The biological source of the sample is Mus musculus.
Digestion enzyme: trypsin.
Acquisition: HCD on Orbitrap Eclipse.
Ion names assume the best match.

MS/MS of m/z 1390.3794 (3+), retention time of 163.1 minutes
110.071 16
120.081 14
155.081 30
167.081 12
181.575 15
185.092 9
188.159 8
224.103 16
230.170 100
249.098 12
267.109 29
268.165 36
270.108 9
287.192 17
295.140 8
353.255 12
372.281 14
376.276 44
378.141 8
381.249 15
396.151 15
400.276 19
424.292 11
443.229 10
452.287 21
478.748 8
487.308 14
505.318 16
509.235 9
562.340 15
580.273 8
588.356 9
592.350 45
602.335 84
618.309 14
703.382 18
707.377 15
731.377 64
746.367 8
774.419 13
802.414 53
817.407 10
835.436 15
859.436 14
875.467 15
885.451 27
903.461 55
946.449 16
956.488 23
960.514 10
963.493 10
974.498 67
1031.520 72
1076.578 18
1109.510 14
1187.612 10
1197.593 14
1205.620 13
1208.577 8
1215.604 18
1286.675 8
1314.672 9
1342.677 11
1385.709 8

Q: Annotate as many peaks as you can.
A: 376.276 = y1+ +K[TMT6plex]; 505.318 = y2+ +E; 592.350 = y3+ +S; 707.377 = y4+ +D; 835.436 = y5+ +Q; 963.493 = y6+ +Q; 1076.578 = y7+ +L; 1205.620 = y8+ +E; 1342.677 = y9+ +H; 287.192 = b1+ +[TMT6plex]-G; 400.276 = b2+ +L; 487.308 = b3+ +S; 602.335 = b4+ +D; 731.377 = b5+ +E; 802.414 = b6+ +A; 903.461 = b7+ +T; 974.498 = b8+ +A; 1031.520 = b9+ +G; 1215.604 = b11+ +PS; 1314.672 = b12+ +V; 1385.709 = b13+ +A; 1187.612 = y8-H2O+; 885.451 = b7-H2O+; 956.488 = b8-H2O+; 1197.593 = b11-H2O+; 372.281 = a2+; 703.382 = a5+; 774.419 = a6+; 875.467 = a7+; 1286.675 = a12+; 155.081 = int(GP); 167.081 = int(PS-H2O); 185.092 = int(PS); 249.098 = int(EH-H2O); 267.109 = int(EH); 268.165 = int(IPG); 378.141 = int(EHE-H2O); 381.249 = int(IPGL); 396.151 = int(EHE); 452.287 = int(PGLLA); 509.235 = int(IEHE); 110.071 = Imm-H; 120.081 = Imm-F; 230.170 = intact tag

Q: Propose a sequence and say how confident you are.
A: [TMT6plex]-GLSDEATAGPSVAGTEFSNIPGLLAIEHELQQDSEK[TMT6plex] - 99%

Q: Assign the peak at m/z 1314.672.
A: m/z: 1314.672 | Ion: b12+ | Description: the first 12 residues (GLSDEATAGPSV), charge 1+

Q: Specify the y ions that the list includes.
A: y1, y2, y3, y4, y5, y6, y7, y8 and y9.

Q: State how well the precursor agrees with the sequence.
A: theoretical_mz=1390.3812; error=-1.3 ppm.